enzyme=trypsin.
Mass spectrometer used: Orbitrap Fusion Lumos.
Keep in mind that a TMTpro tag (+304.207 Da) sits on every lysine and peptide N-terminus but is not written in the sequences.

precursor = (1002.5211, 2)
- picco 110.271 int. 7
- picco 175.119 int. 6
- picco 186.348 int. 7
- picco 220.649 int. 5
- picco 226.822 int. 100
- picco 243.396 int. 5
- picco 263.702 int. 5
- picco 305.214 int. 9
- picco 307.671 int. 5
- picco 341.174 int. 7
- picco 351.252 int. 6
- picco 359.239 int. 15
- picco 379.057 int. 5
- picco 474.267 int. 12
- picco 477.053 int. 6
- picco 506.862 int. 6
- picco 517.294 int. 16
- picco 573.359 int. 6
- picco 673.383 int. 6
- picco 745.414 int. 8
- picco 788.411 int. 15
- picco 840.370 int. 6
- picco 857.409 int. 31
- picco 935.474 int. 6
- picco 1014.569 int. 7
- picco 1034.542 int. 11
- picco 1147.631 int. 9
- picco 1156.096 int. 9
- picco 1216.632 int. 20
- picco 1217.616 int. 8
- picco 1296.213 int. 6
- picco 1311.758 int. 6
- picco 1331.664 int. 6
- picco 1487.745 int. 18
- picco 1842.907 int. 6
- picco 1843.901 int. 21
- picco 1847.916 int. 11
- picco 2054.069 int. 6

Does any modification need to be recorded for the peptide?
No, nothing to report.

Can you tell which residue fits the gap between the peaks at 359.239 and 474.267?
Observed 115.028, residue mass 115.027, matched to aspartate (D).

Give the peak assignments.
175.119 y1
305.214 cleaved tag
359.239 y3
474.267 y4
517.294 b2
673.383 b4
788.411 b5
857.409 y8
935.474 b6
1034.542 b7
1147.631 b8
1216.632 y11
1331.664 y12
1487.745 y14

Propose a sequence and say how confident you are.
PDGVDFVIPGNDDAIR - 99%

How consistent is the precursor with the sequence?
The calculated m/z equals 1002.5215; accordingly, the error equals -0.4 ppm.

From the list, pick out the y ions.
y1, y3, y4, y8, y11, y12 and y14.

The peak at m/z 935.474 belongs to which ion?
The signal at m/z 935.474 is annotated b6: the first 6 residues (PDGVDF), charge 1+.